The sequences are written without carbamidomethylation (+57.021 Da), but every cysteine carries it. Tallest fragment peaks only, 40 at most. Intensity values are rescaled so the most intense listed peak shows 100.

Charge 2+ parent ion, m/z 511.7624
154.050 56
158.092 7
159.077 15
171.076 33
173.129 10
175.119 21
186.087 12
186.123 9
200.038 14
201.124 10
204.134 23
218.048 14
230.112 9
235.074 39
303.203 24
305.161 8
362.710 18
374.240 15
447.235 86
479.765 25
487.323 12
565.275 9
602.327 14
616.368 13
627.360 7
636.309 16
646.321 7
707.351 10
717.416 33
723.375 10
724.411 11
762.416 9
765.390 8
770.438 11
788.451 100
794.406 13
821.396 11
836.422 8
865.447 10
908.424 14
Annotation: 171.076 b2-CH4SO, 235.074 b2, 303.203 y3, 374.240 y4, 479.765 precursor-CH4SO^2, 487.323 y5, 616.368 y6, 717.416 y7, 770.438 y8-H2O, 788.451 y8
Suggested sequence: SM[+15.9949]ATEIAGVK, 0.98
Elemental formula: C42H75N11O16S
Calculated monoisotopic mass: 1021.5114 Da
Precursor mass error: -1.1 ppm
Explained intensity: 39%
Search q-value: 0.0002
Precursor neutral mass: 1021.510 Da
Residues whose order the peaks leave open: S1-M2, G8-K10
Probable second peptide in the scan: SAAASSMSALK, charge 2, m/z 512.26; its peaks: 159.077 b2, 230.112 b3, 723.375 y7, 794.406 y8, 865.447 y9

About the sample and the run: Sample from Nicotiana benthamiana. Conditions of this sample: material: leaf; treatment: biotin labelling; time: 30 min; extract: streptavidin enrichment of biotinylated proteins. Proteins were cut into peptides with trypsin. MS instrument: Q Exactive | fragmentation: HCD.